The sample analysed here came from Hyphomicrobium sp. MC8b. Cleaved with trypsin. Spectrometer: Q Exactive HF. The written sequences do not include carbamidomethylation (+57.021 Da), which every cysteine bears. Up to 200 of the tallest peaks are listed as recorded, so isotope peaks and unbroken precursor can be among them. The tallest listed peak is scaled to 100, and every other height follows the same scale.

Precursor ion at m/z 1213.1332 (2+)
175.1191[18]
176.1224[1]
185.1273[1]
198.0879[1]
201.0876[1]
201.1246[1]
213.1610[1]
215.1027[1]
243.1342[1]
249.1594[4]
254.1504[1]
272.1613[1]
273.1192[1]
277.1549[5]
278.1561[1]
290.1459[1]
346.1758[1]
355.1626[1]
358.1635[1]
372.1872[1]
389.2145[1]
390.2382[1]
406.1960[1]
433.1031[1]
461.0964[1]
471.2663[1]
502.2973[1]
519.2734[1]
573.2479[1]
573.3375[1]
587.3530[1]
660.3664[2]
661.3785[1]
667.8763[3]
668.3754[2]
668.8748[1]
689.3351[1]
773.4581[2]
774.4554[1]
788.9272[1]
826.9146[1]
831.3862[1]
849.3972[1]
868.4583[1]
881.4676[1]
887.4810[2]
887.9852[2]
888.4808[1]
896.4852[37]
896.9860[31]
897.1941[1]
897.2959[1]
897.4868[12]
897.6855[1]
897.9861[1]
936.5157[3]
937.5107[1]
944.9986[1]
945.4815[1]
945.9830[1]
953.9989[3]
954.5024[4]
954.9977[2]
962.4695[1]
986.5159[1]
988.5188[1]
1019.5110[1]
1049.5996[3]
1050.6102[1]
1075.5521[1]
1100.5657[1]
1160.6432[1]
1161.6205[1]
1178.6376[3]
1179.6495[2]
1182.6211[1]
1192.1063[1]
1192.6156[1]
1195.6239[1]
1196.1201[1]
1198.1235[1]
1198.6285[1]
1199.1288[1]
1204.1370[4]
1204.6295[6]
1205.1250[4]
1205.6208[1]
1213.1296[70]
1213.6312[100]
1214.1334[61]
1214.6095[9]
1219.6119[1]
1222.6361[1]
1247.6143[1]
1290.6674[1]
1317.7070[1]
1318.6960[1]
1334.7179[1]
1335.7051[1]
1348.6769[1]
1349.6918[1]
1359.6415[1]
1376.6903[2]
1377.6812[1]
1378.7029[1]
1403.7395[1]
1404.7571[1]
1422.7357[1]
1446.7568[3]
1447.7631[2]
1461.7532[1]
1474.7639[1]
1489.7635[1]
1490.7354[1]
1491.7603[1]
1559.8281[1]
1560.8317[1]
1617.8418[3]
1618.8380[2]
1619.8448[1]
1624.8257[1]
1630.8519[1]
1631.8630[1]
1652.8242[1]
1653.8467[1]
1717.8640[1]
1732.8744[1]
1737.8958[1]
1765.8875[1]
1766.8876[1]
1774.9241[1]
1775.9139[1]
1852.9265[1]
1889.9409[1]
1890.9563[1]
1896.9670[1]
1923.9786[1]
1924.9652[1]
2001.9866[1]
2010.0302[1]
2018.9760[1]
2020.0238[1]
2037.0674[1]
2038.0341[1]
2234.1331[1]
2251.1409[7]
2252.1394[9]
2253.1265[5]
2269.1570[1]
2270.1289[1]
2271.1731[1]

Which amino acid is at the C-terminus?
R, arginine.

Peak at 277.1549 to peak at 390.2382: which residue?
The difference is 113.0833, which corresponds to leucine or isoleucine (L/I), residue mass 113.0841.

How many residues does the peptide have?
A total of 21 residues.

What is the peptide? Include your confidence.
1. LYIEDGSAIERELYLSALVDR, 99%

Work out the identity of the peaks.
1213.6312 p++ isotope; 1213.1296 p++; 1214.1334 p++ 2nd isotope; 896.4852 y16++; 896.9860 y16++ isotope; 175.1191 y1; 897.4868 y16++ 2nd isotope; 2252.1394 b20 isotope; 2251.1409 b20; 1204.6295 p-H2O++ isotope; 277.1549 b2; 2253.1265 b20 2nd isotope; 1204.1370 p-H2O++; 1205.1250 p-H2O++ 2nd isotope; 954.5024 y17++ isotope; 249.1594 a2; 953.9989 y17++; 667.8763 y11++; 1049.5996 y9; 1178.6376 y10; 1446.7568 y12-NH3; 936.5157 y8; 660.3664 y6; 668.3754 y11++ isotope; 887.9852 y16-H2O++ isotope; 887.4810 y16-H2O++; 1376.6903 b12; 1447.7631 y12-NH3 isotope; 954.9977 y17++ 2nd isotope; 773.4581 y7; 1179.6495 y10 isotope; 1559.8281 y13-NH3; 1160.6432 y10-H2O; 290.1459 y2; 273.1192 y2-NH3; 1050.6102 y9 isotope; 1489.7635 b13; 1317.7070 y11-NH3; 1560.8317 y13-NH3 isotope; 573.3375 y5; 1765.8875 b15; 1652.8242 b14; 389.2145 y3; 945.4815 y17-NH3++; 1889.9409 y17-NH3; 1205.6208 p-H2O++ 3rd isotope; 1766.8876 b15 isotope; 502.2973 y4; 937.5107 y8 isotope; 1774.9241 y16-NH3; 1890.9563 y17-NH3 isotope; 243.1342 internal-IE; 897.9861 y16++ 3rd isotope; 1247.6143 b11; 372.1872 y3-NH3; 1161.6205 y10-NH3; 2037.0674 b18; 1348.6769 a12; 176.1224 y1 isotope; 1923.9786 b17; 668.8748 y11++ 2nd isotope; 390.2382 b3; 849.3972 b8; 2018.9760 y18-NH3; 888.4808 y16-H2O++ 2nd isotope; 1775.9139 y16-NH3 isotope; 826.9146 b14++; 2020.0238 b18-NH3; 945.9830 y17-NH3++ isotope; 1461.7532 a13; 1349.6918 a12 isotope; 1624.8257 a14; 2234.1331 b20-NH3; 1359.6415 b12-NH3; 944.9986 y17-H2O++; 831.3862 b8-H2O; 1852.9265 b16; 278.1561 b2 isotope; 774.4554 y7 isotope; 254.1504 internal-SAI-H2O; 272.1613 internal-SAI; 962.4695 b9; 406.1960 internal-YIE; 201.1246 internal-LS; 788.9272 y13++; 519.2734 b4; 358.1635 internal-IED; 213.1610 internal-LV; 215.1027 internal-VD; 185.1273 internal-AI

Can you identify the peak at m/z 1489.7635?
Assignment for m/z 1489.7635: b13, i.e. the first 13 residues (LYIEDGSAIEREL), charge 1+.

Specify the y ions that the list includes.
y1, y2, y3, y4, y5, y6, y7, y8, y9, y10, y11, y13, y16 and y17.

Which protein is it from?
Succinate--CoA ligase [ADP-forming] subunit beta (sucC, N0BHF5, Hyphomicrobium denitrificans), residues 106 to 126.